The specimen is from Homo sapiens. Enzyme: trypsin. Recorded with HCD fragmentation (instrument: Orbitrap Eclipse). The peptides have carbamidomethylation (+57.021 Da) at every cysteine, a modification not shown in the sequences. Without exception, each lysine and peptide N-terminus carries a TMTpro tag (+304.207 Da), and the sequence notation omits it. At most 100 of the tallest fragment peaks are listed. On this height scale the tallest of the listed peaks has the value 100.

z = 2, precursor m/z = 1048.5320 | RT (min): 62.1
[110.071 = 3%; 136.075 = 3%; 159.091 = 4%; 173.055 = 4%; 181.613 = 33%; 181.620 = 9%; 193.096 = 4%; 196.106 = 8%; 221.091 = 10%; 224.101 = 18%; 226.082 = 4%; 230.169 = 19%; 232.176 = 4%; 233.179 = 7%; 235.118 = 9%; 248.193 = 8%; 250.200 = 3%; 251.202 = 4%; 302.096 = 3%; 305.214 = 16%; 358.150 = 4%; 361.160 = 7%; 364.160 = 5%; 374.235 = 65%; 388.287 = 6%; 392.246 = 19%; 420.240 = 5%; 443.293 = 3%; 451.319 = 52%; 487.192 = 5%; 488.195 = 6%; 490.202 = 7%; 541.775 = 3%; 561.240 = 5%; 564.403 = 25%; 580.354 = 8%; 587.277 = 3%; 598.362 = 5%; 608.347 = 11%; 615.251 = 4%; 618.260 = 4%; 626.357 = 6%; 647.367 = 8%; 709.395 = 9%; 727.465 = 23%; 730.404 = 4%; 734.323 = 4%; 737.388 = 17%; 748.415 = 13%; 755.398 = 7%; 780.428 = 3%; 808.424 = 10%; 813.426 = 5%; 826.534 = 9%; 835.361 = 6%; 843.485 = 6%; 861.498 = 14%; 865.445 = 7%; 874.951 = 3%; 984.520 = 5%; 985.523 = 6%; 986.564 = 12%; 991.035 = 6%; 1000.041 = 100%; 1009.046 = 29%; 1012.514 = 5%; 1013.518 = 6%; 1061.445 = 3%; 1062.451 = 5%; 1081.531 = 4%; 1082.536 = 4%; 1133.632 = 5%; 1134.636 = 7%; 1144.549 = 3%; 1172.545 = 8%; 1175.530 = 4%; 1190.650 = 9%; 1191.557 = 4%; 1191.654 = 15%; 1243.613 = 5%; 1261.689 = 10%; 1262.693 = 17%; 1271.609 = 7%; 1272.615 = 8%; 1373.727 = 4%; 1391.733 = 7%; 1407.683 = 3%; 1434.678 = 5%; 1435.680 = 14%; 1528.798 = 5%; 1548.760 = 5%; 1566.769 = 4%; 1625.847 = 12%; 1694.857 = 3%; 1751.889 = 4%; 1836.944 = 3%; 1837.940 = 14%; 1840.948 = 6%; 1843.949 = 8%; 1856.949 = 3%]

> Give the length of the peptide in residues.
12 amino acid residues.

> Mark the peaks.
451.32 y1 +K
564.40 y2 +L
727.47 y3 +Y
826.53 y4 +V
986.56 y5 +C
1133.63 y6 +F
1190.65 y7 +G
1261.69 y8 +A
835.36 b4
755.40 y10-H2O 2+
608.35 b3-H3PO4
737.39 b4-H3PO4
808.42 b5-H3PO4
865.45 b6-H3PO4
1012.51 b7-H3PO4
1172.55 b8-H3PO4
1271.61 b9-H3PO4
1434.68 b10-H3PO4
364.16 internal-PHE
110.07 imm H
136.08 imm Y
305.21 tag ion
1134.64 y6 M+1
1272.62 b9-H3PO4 M+1

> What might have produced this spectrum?
1) S[+79.9663]PHEAGFCVYLK (confident, 99%)

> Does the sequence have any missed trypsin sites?
Missed cleavages: none.

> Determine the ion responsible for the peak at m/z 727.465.
m/z 727.465 = y3; the last 3 residues (YLK), charge 1+.